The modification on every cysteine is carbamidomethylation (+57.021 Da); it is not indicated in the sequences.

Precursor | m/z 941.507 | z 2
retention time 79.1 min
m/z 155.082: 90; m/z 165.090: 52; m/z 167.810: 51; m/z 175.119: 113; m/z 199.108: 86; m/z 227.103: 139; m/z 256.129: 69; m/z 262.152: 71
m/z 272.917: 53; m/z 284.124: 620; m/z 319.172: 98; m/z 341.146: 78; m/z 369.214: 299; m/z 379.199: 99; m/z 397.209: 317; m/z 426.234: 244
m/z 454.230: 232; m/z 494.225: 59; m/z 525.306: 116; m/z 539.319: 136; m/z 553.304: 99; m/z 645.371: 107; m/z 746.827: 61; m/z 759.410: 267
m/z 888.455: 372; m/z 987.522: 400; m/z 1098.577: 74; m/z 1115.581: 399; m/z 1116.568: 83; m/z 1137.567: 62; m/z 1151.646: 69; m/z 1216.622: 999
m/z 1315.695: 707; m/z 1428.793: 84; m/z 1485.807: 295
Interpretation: IGPEGLVTQVENGGVLGSR
Estimated probability: 0.99
Chemical formula: C80H136N24O28
Intensity explained: 86%
Protein match: Pyruvate kinase PKLR (PKLR, P30613)
Species: Homo sapiens
Measured neutral mass: 1880.999 Da
Explained peaks:
m/z 155.082: 90 "internal-GP"; m/z 165.090: 52 "none"; m/z 167.810: 51 "none"; m/z 175.119: 113 "y1"; m/z 199.108: 86 "internal-PE-CO"; m/z 227.103: 139 "internal-PE"; m/z 256.129: 69 "none"; m/z 262.152: 71 "y2"
m/z 272.917: 53 "none"; m/z 284.124: 620 "internal-GPE"; m/z 319.172: 98 "y3"; m/z 341.146: 78 "internal-GPEG"; m/z 369.214: 299 "a4"; m/z 379.199: 99 "b4-H2O"; m/z 397.209: 317 "b4"; m/z 426.234: 244 "a5"
m/z 454.230: 232 "b5"; m/z 494.225: 59 "none"; m/z 525.306: 116 "none"; m/z 539.319: 136 "none"; m/z 553.304: 99 "none"; m/z 645.371: 107 "y7"; m/z 746.827: 61 "none"; m/z 759.410: 267 "y8"
m/z 888.455: 372 "y9"; m/z 987.522: 400 "y10"; m/z 1098.577: 74 "none"; m/z 1115.581: 399 "y11"; m/z 1116.568: 83 "none"; m/z 1137.567: 62 "none"; m/z 1151.646: 69 "none"; m/z 1216.622: 999 "y12"
m/z 1315.695: 707 "y13"; m/z 1428.793: 84 "y14"; m/z 1485.807: 295 "y15"

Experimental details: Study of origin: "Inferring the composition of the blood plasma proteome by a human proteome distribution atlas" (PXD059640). The sample is from Homo sapiens. Enzymatic digestion was performed using trypsin. Fragmentation: HCD; instrument: Q Exactive.